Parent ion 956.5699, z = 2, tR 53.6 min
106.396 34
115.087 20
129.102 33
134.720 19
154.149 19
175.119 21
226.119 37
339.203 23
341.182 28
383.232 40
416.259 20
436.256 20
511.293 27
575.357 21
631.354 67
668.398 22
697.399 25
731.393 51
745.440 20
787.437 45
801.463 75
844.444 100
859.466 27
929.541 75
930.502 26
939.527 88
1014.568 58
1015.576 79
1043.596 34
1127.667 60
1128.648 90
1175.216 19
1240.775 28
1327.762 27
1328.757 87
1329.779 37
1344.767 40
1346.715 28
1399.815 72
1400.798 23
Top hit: VTISLASLLNVAVSQQIR
Chance of being right: 0.90
Alternatives: nothing close
Mods: none
Elemental formula: C84H150N24O26
Mass error: +5.2 ppm
Explained intensity: 22%
From protein: Ig-like domain-containing protein (Celly_3260, F0RF61)
Position in protein: 343-360
Organism: Cellulophaga lytica
Residues whose order the peaks leave open: V1-A6, S7-L8, N10-V11, A12-V13, S14-Q15, Q16-I17
Ions assigned:
- 175.12: y1
- 416.26: y3
- 631.35: y5
- 801.46: y7
- 1014.57: y9
- 1127.67: y10
- 1327.76: y12
- 383.23: b4-H2O

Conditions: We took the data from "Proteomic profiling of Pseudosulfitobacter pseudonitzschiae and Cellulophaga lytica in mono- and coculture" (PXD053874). Species listed for the study: Cellulophaga lytica and Pseudosulfitobacter pseudonitzschiae. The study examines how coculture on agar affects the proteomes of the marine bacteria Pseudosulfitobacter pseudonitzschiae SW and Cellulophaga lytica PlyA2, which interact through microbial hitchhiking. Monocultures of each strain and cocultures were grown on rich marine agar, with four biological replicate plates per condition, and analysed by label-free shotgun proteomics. Experimental condition: material: cells from agar colonies; medium: RMAR agar (1.2% agar). Protein cleavage by trypsin. Data were collected with HCD fragmentation on Orbitrap Exploris 480.